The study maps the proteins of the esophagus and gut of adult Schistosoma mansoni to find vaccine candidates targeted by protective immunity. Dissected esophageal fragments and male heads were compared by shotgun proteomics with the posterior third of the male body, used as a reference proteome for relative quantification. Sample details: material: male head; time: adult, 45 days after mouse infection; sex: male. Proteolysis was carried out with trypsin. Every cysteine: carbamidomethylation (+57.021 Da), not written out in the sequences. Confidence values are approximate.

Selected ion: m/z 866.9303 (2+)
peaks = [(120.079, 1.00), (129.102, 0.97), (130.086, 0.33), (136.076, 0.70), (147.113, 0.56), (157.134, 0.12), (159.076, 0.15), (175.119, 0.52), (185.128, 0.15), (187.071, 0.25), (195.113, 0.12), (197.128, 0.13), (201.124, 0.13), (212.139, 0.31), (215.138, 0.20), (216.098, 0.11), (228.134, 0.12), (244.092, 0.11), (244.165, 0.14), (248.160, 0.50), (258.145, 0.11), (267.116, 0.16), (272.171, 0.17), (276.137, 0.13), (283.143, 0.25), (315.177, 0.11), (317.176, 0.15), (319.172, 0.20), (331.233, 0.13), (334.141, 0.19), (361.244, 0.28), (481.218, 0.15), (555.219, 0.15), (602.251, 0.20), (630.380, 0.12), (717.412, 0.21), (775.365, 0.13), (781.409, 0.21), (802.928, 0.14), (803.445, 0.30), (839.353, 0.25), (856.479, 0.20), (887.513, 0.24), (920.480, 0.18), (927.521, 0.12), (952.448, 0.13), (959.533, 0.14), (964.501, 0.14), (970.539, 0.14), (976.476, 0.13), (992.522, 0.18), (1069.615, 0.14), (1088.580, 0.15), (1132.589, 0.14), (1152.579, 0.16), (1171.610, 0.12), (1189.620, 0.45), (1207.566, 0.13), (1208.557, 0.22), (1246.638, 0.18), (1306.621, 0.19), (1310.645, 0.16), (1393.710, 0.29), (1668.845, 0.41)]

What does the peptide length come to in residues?
15 residues.

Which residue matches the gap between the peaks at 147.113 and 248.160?
The difference is 101.047, which corresponds to threonine (T), residue mass 101.048.

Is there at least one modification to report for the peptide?
Yes, it bears oxidation on M2 and oxidation on M11.

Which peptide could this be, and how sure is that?
KM(+15.99)FSAEEISSM(+15.99)VLTK - very high

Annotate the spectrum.
120.079 = immonium F | 129.102 = y1-H2O | 130.086 = y1-NH3 | 147.113 = y1 | 212.139 = b2-CH4SO | 248.160 = y2 | 276.137 = b2 | 334.141 = internal SM(+15.99)V | 361.244 = y3 | 630.380 = y6-CH4SO | 717.412 = y7-CH4SO | 775.365 = b7-CH4SO | 781.409 = y7 | 839.353 = b7 | 952.448 = b8 | 959.533 = y9-CH4SO | 1088.580 = y10-CH4SO | 1152.579 = y10 | 1310.645 = y12 | 1393.710 = y13-CH4SO